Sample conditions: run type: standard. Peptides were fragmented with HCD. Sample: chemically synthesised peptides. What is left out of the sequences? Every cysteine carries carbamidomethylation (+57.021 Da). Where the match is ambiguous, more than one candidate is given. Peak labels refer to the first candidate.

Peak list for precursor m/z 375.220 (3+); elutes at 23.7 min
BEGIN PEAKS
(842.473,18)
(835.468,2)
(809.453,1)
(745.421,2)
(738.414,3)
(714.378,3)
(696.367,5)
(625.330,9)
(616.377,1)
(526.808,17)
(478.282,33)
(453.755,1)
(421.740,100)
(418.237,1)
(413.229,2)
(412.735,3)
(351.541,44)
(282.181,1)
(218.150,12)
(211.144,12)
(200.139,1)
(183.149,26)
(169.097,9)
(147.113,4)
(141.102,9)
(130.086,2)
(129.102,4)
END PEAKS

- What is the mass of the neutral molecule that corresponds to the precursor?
  1122.638 Da, from (m/z − 1.00728) × 3.

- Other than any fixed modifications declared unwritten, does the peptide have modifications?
  None.

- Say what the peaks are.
  y_1-H2O (129.102); y_1-NH3 (130.086); a_2 (141.102); y_1 (147.113); b_2 (169.097); PL-CO internal (183.149); y_2-H2O (200.139); PL internal (211.144); y_2 (218.150); b_3 (282.181); y_9³⁺ (351.541); y_7-H2O²⁺ (412.735); y_7-NH3²⁺ (413.229); y_7²⁺ (421.740); b_8²⁺ (453.755); y_8²⁺ (478.282); y_9²⁺ (526.808); y_5 (616.377); PERLE internal (625.330); PERLEA internal (696.367); y_6 (745.421); y_7 (842.473)

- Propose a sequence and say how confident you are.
  APLPERLEAK
Confidence: 99%